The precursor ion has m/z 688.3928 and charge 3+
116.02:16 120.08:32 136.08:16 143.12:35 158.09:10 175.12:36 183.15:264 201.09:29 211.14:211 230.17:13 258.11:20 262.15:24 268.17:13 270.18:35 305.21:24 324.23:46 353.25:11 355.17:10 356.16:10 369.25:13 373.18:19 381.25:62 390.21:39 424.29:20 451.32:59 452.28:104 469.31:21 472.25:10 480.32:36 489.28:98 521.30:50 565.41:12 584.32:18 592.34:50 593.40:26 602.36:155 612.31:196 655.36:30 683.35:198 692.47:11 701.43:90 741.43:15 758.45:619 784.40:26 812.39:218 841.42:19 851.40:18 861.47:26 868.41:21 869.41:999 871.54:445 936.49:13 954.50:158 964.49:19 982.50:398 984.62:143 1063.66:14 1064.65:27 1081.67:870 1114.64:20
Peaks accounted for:
120.08,imm. F
158.09,y1-NH3
175.12,y1
183.15,internal-IP-CO
201.09,internal-AE
211.14,internal-IP
258.11,internal-AEG
262.15,y2
268.17,internal-GIP
270.18,internal-LGV
305.21,intact tag
324.23,internal-IPL
369.25,internal-GVLV
373.18,y3-NH3
381.25,internal-GIPL
390.21,y3
424.29,a1
452.28,b1
472.25,y4-NH3
480.32,internal-PLLGV
489.28,y4
584.32,a2
593.40,internal-PLLGVL
602.36,y5
612.31,b2
655.36,a3
683.35,b3
701.43,y6
741.43,y7-NH3
758.45,y7
784.40,a4
812.39,b4
841.42,a5
851.40,b5-H2O
869.41,b5
871.54,y8
954.50,a6
964.49,b6-H2O
982.50,b6
984.62,y9
1063.66,y10-H2O
1064.65,y10-NH3
1081.67,y10
Candidate: (tmtpro)-FC(cam)AEGIPLLGVLVQSR (prob. 0.99)
Bond coverage: 15 of 15 | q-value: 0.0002 | Order not shown by the fragments: none

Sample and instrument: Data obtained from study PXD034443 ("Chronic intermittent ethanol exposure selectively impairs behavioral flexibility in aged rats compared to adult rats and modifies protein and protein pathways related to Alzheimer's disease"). The sample was prepared from Rattus norvegicus. Conditions of this sample: material: hippocampus; time: young adult (8 weeks old at start); tmt mix: ethanol gavage and water gavage rats; fraction: 23. Digestion: trypsin. Instrument: Q Exactive HF.